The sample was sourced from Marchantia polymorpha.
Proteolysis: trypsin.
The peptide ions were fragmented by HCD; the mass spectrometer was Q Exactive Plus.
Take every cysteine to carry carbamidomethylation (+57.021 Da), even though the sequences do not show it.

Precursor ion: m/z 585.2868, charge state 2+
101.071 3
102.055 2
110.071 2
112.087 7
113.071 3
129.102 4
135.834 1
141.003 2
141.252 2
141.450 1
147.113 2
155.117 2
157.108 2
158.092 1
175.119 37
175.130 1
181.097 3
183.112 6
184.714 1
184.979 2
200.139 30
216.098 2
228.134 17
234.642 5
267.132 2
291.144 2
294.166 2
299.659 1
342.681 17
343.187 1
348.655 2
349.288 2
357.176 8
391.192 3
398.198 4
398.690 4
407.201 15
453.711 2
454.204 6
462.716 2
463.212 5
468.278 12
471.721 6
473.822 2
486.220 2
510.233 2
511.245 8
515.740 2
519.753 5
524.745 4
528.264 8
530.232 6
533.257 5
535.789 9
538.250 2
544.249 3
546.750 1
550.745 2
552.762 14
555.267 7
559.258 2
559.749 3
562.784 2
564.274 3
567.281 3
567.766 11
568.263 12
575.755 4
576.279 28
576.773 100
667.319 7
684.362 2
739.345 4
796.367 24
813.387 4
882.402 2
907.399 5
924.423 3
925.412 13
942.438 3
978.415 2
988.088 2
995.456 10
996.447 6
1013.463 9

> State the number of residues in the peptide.
Length: 9 residues.

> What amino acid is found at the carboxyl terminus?
Arginine, written R.

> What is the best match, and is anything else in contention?
NLEESEHRR
Confidence: near certain, 99%

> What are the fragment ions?
576.77: prec-NH3^2, 175.12: y1, 200.14: a2, 576.28: prec-H2O^2, 796.37: y6-NH3, 228.13: b2, 342.68: y5^2, 407.20: y6^2, 925.41: y7-NH3, 468.28: y3, 995.46: b8, 528.26: y8^2, 357.18: b3, 112.09: imm(R-NH3), 471.72: y7^2, 463.21: y7-NH3^2, 519.75: y8-NH3^2, 813.39: y6, 398.20: y6-H2O^2, 398.69: y6-NH3^2, 924.42: y7-H2O, 942.44: y7, 102.06: imm(E), 157.11: y1-H2O, 294.17: HR internal, 462.72: y7-H2O^2, 486.22: b4, 110.07: imm(H), 158.09: y1-NH3

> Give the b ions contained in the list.
b2, b3, b4 and b8.

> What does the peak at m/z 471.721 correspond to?
m/z 471.721 corresponds to y7^2, i.e. the last 7 residues (EESEHRR), charge 2+.

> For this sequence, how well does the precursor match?
With a calculated m/z of 585.2865, the error comes to +0.5 ppm.

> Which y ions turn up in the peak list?
y1, y3, y5, y6, y7 and y8.